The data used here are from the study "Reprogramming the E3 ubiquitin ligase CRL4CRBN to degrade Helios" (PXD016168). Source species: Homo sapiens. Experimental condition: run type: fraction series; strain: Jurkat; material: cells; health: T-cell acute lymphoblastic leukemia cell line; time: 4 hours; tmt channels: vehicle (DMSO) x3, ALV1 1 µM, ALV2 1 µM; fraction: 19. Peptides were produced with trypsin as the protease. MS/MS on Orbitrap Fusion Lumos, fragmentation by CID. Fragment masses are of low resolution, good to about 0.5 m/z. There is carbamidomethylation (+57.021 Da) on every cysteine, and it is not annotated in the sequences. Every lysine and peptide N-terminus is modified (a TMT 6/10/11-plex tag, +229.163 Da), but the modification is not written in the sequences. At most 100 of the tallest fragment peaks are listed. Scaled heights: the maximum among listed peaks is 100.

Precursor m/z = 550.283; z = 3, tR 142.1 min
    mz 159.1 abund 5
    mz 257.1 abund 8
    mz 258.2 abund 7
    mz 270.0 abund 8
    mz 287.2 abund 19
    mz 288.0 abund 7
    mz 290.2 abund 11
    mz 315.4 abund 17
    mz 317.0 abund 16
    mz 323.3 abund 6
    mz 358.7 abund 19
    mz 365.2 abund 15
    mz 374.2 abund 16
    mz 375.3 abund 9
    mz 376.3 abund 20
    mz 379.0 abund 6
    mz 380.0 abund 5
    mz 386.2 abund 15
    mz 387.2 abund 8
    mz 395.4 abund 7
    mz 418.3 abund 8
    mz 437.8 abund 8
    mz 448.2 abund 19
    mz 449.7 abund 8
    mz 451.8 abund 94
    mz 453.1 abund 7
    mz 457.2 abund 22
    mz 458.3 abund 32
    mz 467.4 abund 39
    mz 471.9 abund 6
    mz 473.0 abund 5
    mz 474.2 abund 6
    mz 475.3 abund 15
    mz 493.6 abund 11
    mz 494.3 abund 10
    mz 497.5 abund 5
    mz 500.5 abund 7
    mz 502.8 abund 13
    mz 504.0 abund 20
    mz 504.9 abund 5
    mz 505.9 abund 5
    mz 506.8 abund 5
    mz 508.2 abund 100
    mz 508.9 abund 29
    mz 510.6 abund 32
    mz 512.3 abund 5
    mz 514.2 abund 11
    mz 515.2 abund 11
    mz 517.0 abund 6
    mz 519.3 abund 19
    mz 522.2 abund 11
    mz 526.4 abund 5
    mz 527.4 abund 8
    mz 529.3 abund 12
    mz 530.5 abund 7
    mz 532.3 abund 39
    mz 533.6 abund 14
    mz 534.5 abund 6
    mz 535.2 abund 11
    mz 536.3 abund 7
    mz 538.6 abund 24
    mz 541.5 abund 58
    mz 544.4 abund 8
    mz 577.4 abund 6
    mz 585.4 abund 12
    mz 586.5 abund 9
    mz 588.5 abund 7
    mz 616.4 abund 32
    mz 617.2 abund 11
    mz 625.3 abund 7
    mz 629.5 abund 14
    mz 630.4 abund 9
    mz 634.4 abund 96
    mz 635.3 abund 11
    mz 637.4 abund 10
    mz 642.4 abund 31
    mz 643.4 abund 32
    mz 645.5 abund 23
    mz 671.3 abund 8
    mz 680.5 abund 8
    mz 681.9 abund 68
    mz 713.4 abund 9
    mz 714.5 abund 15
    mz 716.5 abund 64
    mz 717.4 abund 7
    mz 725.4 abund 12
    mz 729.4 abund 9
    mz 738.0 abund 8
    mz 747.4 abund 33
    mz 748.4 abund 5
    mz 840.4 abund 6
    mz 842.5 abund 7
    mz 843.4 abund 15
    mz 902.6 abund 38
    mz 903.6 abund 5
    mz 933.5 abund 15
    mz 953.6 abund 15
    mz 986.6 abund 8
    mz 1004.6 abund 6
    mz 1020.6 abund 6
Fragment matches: 290.2 = y2 +DR; 418.3 = y3 +Q; 519.3 = y4 +T; 634.4 = y5 +D; 747.4 = y6 +L; 374.2 = y6(2+); 933.5 = y7 +W; 467.4 = y7(2+); 1004.6 = y8 +A; 502.8 = y8(2+); 532.3 = b3 +ACA; 645.5 = b4 +L; 716.5 = b5 +A; 902.6 = b6 +W; 451.8 = b6(2+); 508.2 = b7(2+) +L; 616.4 = b9(2+) +DT; 680.5 = b10(2+) +Q; 738.0 = b11(2+) +D; 986.6 = y8-H2O; 159.1 = imm W; 635.3 = y5 13C; 717.4 = b5 13C; 748.4 = y6 13C; 903.6 = b6 13C
Leading candidate: ACALAWLDTQDR (very high)
Mods: only the fixed ones
Theoretical neutral mass: 1647.8242 Da
Share of listed intensity explained: 42%
Bond coverage: 9 of 11
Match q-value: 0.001
Source protein: Aldehyde dehydrogenase family 16 member A1 (ALDH16A1, Q8IZ83)
Location: 27-38
Organism: Homo sapiens
Neutral mass: 1647.827 Da
Cleavage: one end was not made by the enzyme